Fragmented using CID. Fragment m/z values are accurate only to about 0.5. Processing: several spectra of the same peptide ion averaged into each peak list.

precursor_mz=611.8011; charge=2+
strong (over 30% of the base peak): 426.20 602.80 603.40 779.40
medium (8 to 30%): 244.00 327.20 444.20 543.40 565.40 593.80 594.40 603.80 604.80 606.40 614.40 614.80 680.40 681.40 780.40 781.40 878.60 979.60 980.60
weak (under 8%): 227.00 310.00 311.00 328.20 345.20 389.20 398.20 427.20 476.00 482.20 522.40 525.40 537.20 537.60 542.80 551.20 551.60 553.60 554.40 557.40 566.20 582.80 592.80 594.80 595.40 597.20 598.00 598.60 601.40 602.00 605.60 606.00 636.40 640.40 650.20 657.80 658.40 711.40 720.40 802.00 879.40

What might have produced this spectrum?
DQTVVDPFSSK
Confidence: 99%

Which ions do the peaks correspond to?
565.40 -> y_5+ | 680.40 -> y_6+ | 779.40 -> y_7+ | 878.60 -> y_8+ | 979.60 -> y_9+ | 244.00 -> b_2+ | 345.20 -> b_3+ | 444.20 -> b_4+ | 543.40 -> b_5+ | 658.40 -> b_6+ | 227.00 -> b_2-NH3+ | 327.20 -> b_3-H2O+ | 426.20 -> b_4-H2O+ | 525.40 -> b_5-H2O+ | 640.40 -> b_6-H2O+ | 602.80 -> prec-H2O++ | 681.40 -> y_6+ iso1 | 780.40 -> y_7+ iso1 | 879.40 -> y_8+ iso1 | 980.60 -> y_9+ iso1

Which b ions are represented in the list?
b2, b3, b4, b5 and b6.

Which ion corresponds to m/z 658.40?
The annotation at m/z 658.40 is b_6+, which stands for the first 6 residues (DQTVVD), charge 1+.